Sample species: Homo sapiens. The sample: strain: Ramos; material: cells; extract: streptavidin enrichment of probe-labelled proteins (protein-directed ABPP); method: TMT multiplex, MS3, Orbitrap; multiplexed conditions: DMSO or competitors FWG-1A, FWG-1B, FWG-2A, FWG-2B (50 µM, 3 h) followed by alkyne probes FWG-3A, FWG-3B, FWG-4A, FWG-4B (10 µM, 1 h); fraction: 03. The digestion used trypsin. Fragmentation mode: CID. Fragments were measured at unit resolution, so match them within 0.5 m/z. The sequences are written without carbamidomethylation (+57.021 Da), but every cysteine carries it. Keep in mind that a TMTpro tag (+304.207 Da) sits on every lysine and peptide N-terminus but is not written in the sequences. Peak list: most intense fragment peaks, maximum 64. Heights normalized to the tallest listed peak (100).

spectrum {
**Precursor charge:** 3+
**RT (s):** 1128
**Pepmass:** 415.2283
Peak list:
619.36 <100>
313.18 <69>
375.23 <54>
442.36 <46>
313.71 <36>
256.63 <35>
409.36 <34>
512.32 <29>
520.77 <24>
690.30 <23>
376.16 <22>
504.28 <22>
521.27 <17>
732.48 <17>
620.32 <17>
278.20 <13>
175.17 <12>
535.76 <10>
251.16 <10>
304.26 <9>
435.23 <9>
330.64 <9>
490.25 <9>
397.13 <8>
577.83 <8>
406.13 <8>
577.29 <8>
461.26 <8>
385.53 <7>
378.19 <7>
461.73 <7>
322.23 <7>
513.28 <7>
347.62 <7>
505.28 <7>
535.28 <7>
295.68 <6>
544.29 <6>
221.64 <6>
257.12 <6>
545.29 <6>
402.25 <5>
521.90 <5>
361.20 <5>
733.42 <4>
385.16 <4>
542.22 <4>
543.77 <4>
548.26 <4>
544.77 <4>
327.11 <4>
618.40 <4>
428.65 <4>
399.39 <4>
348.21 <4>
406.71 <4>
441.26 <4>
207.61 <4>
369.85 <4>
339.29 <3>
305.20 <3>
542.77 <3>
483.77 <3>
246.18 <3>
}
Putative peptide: AQDLHAER
Confidence in the match: high, 99%
Monoisotopic mass: 1242.6641 Da
Matched intensity: 51%
Bond coverage: 6 of 7
Protein match: Prostaglandin E synthase 2 (PTGES2, Q9H7Z7)
Organism: Homo sapiens
Residues the ladder does not order: A1-Q2
Fragment annotation:
- b(3), 619.36
- y(5)++, 313.18
- y(3), 375.23
- y(4)++, 256.63
- precursor-H2O+++, 409.36
- y(4), 512.32
- b(2), 504.28
- b(4), 732.48
- b(3) isotope, 620.32
- y(1), 175.17
- b(7)++, 535.76
- y(2), 304.26
- y(4) isotope, 513.28
- b(2) isotope, 505.28
- b(4) isotope, 733.42